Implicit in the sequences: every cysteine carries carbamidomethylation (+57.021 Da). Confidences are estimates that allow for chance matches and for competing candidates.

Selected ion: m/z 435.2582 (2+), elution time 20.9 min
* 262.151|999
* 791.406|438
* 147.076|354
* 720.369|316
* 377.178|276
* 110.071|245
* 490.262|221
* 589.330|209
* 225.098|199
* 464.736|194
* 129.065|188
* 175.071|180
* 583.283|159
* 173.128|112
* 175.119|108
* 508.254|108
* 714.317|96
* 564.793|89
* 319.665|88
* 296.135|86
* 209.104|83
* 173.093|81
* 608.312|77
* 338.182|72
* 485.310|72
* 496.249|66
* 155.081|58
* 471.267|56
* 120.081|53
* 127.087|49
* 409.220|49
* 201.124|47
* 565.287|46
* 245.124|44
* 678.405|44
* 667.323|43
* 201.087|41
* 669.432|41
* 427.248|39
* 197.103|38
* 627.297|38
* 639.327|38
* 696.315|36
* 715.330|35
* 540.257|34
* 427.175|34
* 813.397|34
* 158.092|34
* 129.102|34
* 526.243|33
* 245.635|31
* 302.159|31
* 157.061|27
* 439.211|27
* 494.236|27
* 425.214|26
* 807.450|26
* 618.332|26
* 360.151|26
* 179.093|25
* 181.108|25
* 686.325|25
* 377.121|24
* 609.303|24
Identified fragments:
485.31  y4
669.43  y6 +AL
201.09  b2 +AE
129.10  y1-H2O
173.09  a2
Candidates, best first:
1) AEALPLQK (40%)
2) KHLIDSR at M+1 (10%)
3) anything else (50%)
The fragments do not clearly separate these candidates.
Observed mass: 868.502 Da

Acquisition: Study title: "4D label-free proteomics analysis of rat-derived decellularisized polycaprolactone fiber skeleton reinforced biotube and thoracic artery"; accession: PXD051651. Sample: Rattus norvegicus. The sample: material: decellularized polycaprolactone fiber reinforced biotube. The digest was prepared with trypsin. MS instrument: Orbitrap Fusion | fragmentation: HCD.